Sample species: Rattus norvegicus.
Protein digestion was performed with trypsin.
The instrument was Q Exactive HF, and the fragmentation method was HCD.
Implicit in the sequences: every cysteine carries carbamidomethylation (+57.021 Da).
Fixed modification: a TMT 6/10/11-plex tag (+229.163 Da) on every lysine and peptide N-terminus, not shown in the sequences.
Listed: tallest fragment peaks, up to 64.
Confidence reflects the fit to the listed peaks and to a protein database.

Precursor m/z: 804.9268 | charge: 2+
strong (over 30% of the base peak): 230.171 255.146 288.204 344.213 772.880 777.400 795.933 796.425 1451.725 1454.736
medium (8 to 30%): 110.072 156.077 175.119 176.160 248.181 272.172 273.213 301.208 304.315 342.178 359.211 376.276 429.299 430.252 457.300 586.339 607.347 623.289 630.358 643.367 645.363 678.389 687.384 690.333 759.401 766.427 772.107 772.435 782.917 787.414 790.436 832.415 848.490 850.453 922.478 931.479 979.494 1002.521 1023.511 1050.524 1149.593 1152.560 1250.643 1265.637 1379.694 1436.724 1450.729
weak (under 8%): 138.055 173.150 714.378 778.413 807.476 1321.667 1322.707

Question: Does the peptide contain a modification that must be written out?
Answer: No reportable modification.

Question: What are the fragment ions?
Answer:
intact tag	230.171
b1	344.213
y2-NH3	255.146
b6	979.494
y6	630.358
b3	586.339
y1	175.119
b7	1050.524
y9	1023.511
b4	687.384
y2	272.172
y11	1265.637
y10	1152.560
b8	1149.593
b2	457.300
b5	850.453
y3-NH3	342.178
a2	429.299
y7	759.401
b9	1250.643

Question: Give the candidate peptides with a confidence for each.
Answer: NLETYEAVTSPR, high, 99%